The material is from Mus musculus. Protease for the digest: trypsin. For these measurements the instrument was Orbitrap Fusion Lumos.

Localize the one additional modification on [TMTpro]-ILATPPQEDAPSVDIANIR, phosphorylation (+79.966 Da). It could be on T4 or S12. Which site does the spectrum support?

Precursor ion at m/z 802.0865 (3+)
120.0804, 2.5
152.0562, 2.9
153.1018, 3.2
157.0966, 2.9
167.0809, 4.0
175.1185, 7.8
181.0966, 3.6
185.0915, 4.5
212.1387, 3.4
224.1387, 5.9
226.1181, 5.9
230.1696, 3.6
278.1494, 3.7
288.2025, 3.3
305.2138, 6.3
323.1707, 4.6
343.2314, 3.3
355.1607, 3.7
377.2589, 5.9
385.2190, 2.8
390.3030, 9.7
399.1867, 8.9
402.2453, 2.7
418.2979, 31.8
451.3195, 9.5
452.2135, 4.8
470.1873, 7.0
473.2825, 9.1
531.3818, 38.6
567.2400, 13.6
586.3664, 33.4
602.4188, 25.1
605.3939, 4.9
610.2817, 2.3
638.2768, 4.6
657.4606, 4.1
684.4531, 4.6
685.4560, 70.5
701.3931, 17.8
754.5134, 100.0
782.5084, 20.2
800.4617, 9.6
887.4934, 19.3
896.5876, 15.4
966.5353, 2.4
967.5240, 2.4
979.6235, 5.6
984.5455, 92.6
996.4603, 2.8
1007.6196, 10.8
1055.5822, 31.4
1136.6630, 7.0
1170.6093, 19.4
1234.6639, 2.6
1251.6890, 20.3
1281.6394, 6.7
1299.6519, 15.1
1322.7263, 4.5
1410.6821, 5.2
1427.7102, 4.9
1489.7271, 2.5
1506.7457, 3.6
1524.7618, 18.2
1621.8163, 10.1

The answer is T4, corresponding to [TMTpro]-ILAT[Phospho]PPQEDAPSVDIANIR. Agreement with y(9)+ at 984.5455, y(10)+ at 1055.5822 and y(11)+ at 1170.6093 is found for T4 but not for S12.

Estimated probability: 0.99
Identified fragments: 984.5455 -> y(9)+; 685.4560 -> b(4)-H3PO4+; 531.3818 -> b(2)+; 586.3664 -> y(5)+; 418.2979 -> b(1)+; 1055.5822 -> y(10)+; 602.4188 -> b(3)+; 1251.6890 -> b(9)-H3PO4+; 782.5084 -> b(5)-H3PO4+; 1170.6093 -> y(11)+; 887.4934 -> y(8)+; 1524.7618 -> y(14)+; 701.3931 -> y(6)+; 1299.6519 -> y(12)+; 567.2400 -> int(PPQED); 1007.6196 -> b(7)-H3PO4+; 1621.8163 -> y(15)+; 390.3030 -> a(1)+; 800.4617 -> y(7)+; 473.2825 -> y(4)+; 399.1867 -> int(PSVD); 175.1185 -> y(1)+; 470.1873 -> int(PQED); 1136.6630 -> b(8)-H3PO4+; 1281.6394 -> y(12)-H2O+; 305.2138 -> tag ion; 226.1181 -> int(PQ); 1410.6821 -> y(13)-NH3+; 1427.7102 -> y(13)+; 452.2135 -> int(PPQE); 323.1707 -> int(PPQ); 638.2768 -> int(PPQEDA); 1322.7263 -> b(10)-H3PO4+; 185.0915 -> int(PS); 167.0809 -> int(PS-H2O); 355.1607 -> int(PQE); 1506.7457 -> y(14)-H2O+; 288.2025 -> y(2)+; 157.0966 -> int(PS-CO); 385.2190 -> y(3)-NH3+; 402.2453 -> y(3)+; 966.5353 -> y(9)-H2O+; 967.5240 -> y(9)-NH3+